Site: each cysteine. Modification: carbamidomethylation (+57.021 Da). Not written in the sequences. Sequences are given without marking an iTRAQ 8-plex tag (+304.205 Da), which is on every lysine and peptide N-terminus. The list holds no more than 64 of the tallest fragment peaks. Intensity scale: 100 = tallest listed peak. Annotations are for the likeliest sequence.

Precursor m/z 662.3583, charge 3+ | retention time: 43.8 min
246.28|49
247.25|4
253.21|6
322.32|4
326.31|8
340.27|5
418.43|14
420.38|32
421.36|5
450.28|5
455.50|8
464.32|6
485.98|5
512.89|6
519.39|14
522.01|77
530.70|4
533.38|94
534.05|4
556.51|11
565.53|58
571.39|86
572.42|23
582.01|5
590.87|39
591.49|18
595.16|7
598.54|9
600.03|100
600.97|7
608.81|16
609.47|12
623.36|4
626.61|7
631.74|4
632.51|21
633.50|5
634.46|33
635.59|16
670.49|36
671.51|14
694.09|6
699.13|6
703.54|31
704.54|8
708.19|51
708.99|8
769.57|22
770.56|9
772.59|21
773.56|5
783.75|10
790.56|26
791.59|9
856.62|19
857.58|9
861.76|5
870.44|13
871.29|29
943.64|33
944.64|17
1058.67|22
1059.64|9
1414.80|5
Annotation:
246.28 → y2+
571.39 → y5+
670.49 → y6+
769.57 → y7+
856.62 → y8+
943.64 → y9+
1058.67 → y10+
598.54 → y11++
783.75 → y15++
420.38 → b1+
519.39 → b2+
632.51 → b3+
703.54 → b4+
790.56 → b5+
522.01 → b7++
565.53 → b8++
608.81 → b9++
1414.80 → b11+
708.19 → b11++
870.44 → b14++
772.59 → b5-H2O+
455.50 → b6-H2O++
556.51 → b8-H2O++
600.03 → b9-H2O++
699.13 → b11-H2O++
861.76 → b14-H2O++
421.36 → b1+ isotope
572.42 → y5+ isotope
633.50 → b3+ isotope
671.51 → y6+ isotope
704.54 → b4+ isotope
770.56 → y7+ isotope
773.56 → b5-H2O+ isotope
791.59 → b5+ isotope
857.58 → y8+ isotope
944.64 → y9+ isotope
1059.64 → y10+ isotope
Proposed sequence: DVLASHDSSVVPLDAR
Match probability: 0.99
Monoisotopic mass: 1984.0532 Da | Matched intensity: 71% | Bonds covered: 12 of 15 | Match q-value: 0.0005 | Stretches of unproven order: P12-D14, A15-R16

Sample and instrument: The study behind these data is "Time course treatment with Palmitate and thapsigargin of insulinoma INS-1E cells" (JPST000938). The sample material stems from Rattus rattus. Experimental condition: material: INS-1E insulinoma cells; strain: INS-1E. Digest: trypsin. Spectra from LTQ Orbitrap Velos, fragmentation method CID. Expect fragment mass errors of up to 0.5 m/z.